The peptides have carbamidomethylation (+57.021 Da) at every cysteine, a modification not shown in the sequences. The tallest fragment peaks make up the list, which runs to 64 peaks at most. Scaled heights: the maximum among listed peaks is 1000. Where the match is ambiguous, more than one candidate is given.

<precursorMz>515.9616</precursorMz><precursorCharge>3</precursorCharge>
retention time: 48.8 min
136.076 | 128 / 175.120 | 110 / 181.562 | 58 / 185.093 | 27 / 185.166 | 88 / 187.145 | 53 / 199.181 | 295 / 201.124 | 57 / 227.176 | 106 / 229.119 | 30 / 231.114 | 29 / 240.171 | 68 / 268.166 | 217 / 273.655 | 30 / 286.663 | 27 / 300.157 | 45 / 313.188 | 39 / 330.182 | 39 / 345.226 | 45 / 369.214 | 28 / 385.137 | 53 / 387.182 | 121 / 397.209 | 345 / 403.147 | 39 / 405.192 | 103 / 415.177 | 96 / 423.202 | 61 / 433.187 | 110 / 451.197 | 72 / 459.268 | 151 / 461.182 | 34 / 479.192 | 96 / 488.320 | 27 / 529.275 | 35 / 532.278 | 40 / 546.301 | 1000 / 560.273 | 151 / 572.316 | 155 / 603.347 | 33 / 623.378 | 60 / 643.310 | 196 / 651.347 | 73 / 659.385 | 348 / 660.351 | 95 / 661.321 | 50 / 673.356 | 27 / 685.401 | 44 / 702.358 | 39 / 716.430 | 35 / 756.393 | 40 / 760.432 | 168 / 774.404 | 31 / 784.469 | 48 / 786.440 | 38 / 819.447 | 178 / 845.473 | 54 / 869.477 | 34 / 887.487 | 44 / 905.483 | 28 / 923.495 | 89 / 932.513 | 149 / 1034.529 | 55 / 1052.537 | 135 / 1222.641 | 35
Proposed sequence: ILPK[+42.0106]EYTISNK[+42.0106]R - highly likely, 90%
Modified residues: acetylation on K4 and acetylation on K11; Elemental formula: C70H116N18O21; Calculated monoisotopic mass: 1544.8562 Da; Error: +4.3 ppm; Share of listed intensity explained: 64%; Backbone bonds with an ion: 10 of 11; Source protein: Lysophospholipase NTE1 (NTE1, Q04958); Organism: Saccharomyces cerevisiae; Neutral mass: 1544.863 Da; Residues whose order the peaks leave open: none
Marked peaks:
136.076 | 128 (Imm-Y) / 175.120 | 110 (y1) / 181.562 | 58 (?) / 185.093 | 27 (?) / 185.166 | 88 (?) / 187.145 | 53 (?) / 199.181 | 295 (a2) / 201.124 | 57 (int(IS)) / 227.176 | 106 (b2) / 229.119 | 30 (?) / 231.114 | 29 (?) / 240.171 | 68 (int(PK[+42.0106]-CO)) / 268.166 | 217 (int(PK[+42.0106])) / 273.655 | 30 (y4^2+) / 286.663 | 27 (?) / 300.157 | 45 (int(K[+42.0106]E)) / 313.188 | 39 (?) / 330.182 | 39 (?) / 345.226 | 45 (y2) / 369.214 | 28 (?) / 385.137 | 53 (?) / 387.182 | 121 (?) / 397.209 | 345 (int(PK[+42.0106]E)) / 403.147 | 39 (?) / 405.192 | 103 (?) / 415.177 | 96 (?) / 423.202 | 61 (?) / 433.187 | 110 (?) / 451.197 | 72 (?) / 459.268 | 151 (y3) / 461.182 | 34 (?) / 479.192 | 96 (?) / 488.320 | 27 (?) / 529.275 | 35 (y4-NH3) / 532.278 | 40 (?) / 546.301 | 1000 (y4) / 560.273 | 151 (int(PK[+42.0106]EY)) / 572.316 | 155 (?) / 603.347 | 33 (?) / 623.378 | 60 (b5) / 643.310 | 196 (?) / 651.347 | 73 (y10-H2O^2+) / 659.385 | 348 (y5) / 660.351 | 95 (y10^2+) / 661.321 | 50 (int(PK[+42.0106]EYT)) / 673.356 | 27 (?) / 685.401 | 44 (?) / 702.358 | 39 (?) / 716.430 | 35 (?) / 756.393 | 40 (?) / 760.432 | 168 (y6) / 774.404 | 31 (int(PK[+42.0106]EYTI)) / 784.469 | 48 (?) / 786.440 | 38 (b6) / 819.447 | 178 (?) / 845.473 | 54 (?) / 869.477 | 34 (b7-H2O) / 887.487 | 44 (b7) / 905.483 | 28 (y7-H2O) / 923.495 | 89 (y7) / 932.513 | 149 (?) / 1034.529 | 55 (y8-H2O) / 1052.537 | 135 (y8) / 1222.641 | 35 (y9)

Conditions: organism=Saccharomyces cerevisiae. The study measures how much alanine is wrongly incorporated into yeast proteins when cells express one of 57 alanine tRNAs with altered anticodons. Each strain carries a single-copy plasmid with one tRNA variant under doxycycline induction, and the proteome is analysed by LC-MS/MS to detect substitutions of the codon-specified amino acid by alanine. Sample details: material: cells; medium: medium lacking leucine and uracil. The proteins underwent trypsin digestion. Spectra were recorded on Orbitrap Eclipse using HCD fragmentation.